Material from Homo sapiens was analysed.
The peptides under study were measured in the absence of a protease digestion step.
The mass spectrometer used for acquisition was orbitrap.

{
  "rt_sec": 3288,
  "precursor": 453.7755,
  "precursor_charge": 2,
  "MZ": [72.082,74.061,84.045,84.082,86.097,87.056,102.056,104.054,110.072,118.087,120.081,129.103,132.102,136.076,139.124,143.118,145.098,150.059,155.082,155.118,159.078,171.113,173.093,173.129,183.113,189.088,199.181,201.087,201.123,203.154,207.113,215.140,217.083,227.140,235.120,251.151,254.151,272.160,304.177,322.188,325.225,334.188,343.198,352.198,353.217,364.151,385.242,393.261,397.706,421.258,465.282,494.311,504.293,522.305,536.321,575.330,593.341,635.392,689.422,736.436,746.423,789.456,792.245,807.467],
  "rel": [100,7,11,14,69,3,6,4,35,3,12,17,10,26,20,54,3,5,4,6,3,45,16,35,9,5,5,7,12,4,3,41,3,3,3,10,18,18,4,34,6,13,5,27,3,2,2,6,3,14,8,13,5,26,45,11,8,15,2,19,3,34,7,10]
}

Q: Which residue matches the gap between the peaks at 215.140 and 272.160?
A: The gap amounts to 57.020; the matching residue is glycine (G) at residue mass 57.021.

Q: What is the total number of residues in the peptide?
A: The peptide has 9 residues.

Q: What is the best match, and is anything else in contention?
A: SLLHALGPV
Chance of being right: 0.99
Alternatives: none found

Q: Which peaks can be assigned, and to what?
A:
72.082	Imm-V
86.097	Imm-L/I
110.072	Imm-H
118.087	y1
143.118	int LG-CO
155.082	int GP
171.113	int LG
173.129	a2
183.113	b2-H2O
201.123	b2
215.140	y2
251.151	int LH
254.151	y3-H2O
272.160	y3
322.188	int LHA
385.242	y4
494.311	a5
504.293	b5-H2O
522.305	b5
593.341	y6
635.392	b6
789.456	b8

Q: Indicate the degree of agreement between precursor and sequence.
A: Calc. m/z 453.7740, error +3.3 ppm.